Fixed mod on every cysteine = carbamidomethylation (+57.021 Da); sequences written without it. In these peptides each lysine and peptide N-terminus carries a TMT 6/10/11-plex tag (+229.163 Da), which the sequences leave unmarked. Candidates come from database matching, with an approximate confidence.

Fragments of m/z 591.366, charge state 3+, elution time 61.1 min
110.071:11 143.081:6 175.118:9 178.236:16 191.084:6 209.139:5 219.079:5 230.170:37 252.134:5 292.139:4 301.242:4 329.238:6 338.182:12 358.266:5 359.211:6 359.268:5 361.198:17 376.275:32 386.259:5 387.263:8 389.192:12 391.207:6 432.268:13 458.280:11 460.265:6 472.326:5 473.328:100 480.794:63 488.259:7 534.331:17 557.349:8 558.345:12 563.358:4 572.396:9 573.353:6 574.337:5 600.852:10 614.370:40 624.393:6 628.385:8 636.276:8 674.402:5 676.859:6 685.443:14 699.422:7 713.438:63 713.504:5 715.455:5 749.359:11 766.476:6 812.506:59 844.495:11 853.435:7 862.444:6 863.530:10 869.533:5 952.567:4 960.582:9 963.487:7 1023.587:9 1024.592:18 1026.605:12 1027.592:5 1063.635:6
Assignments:
  110.071 immonium H
  230.170 tag ion
  252.134 PPG internal
  292.139 PGH internal
  358.266 y1-H2O+
  359.211 b1+
  376.275 y1+
  389.192 PPGH internal
  391.207 PGHV internal
  432.268 y6++
  458.280 b2+
  473.328 y2+
  480.794 y7++
  488.259 PPGHV internal
  557.349 b3+
  572.396 y3+
  600.852 b10++
  614.370 b4+
  685.443 a5+
  713.438 b5+
  766.476 y5+
  812.506 b6+
  863.530 y6+
  960.582 y7+
  1063.635 b9+
Proposed sequence: EVVGVVPPGHVPK
Confidence: 99%
PTMs: only the fixed ones
Theoretical neutral mass: 1771.0762 Da
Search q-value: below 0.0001
Protein match: Cytochrome P450 family 27 subfamily A member 1 (CYP27A1, A0ABI7YWZ8)
Organism: Felis catus
Measured neutral mass: 1771.076 Da
Stretches of unproven order: none

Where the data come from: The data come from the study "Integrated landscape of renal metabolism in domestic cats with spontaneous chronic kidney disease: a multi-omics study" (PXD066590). The origin of the sample is Felis catus. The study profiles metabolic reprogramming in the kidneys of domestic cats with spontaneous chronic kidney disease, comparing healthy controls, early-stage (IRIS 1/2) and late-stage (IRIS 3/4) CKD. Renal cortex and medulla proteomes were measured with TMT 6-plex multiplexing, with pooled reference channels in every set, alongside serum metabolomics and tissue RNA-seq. Conditions of this sample: material: kidney cortex. The proteins had been digested by trypsin. Data were collected on Orbitrap Fusion Lumos.